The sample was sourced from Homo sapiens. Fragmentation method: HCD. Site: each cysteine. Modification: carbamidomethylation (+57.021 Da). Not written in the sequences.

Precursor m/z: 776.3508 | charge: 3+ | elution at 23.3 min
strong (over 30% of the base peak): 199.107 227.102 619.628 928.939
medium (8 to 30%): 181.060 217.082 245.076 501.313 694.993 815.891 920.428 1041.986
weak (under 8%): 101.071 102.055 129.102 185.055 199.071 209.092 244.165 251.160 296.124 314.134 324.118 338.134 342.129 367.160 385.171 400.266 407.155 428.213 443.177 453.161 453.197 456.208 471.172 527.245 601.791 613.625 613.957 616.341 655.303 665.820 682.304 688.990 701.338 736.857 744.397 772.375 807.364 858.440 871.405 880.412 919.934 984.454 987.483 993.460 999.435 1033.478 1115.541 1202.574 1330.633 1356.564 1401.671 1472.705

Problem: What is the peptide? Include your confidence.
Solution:
1. DEPEPESAAAQSQENQDTRPK | high

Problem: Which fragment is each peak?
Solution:
ion	m/z
y2	244.17
y3	400.27
y4	501.31
y4(2+)	251.16
y5	616.34
y6	744.40
y7	858.44
y8	987.48
y9	1115.54
y10	1202.57
y10(2+)	601.79
y11	1330.63
y11(2+)	665.82
y12	1401.67
y12(2+)	701.34
y13	1472.71
y13(2+)	736.86
y14(2+)	772.38
y15(2+)	815.89
y16(2+)	880.41
y17(2+)	928.94
y18(2+)	993.46
y19(2+)	1041.99
y19(3+)	694.99
b2	245.08
b3	342.13
b4	471.17
y1-H2O	129.10
y16-H2O(2+)	871.41
y17-H2O(2+)	919.93
y17-NH3(2+)	920.43
y18-H2O(2+)	984.45
y19-NH3(2+)	1033.48
b3-H2O	324.12
b4-H2O	453.16
a2	217.08
a3	314.13
a4	443.18
EP-CO internal	199.11
EP-H2O internal	209.09
EP internal	227.10
PESA internal	385.17
EPEP internal	453.20
PESAA internal	456.21
PESAAA internal	527.25
imm Q	101.07
imm E	102.06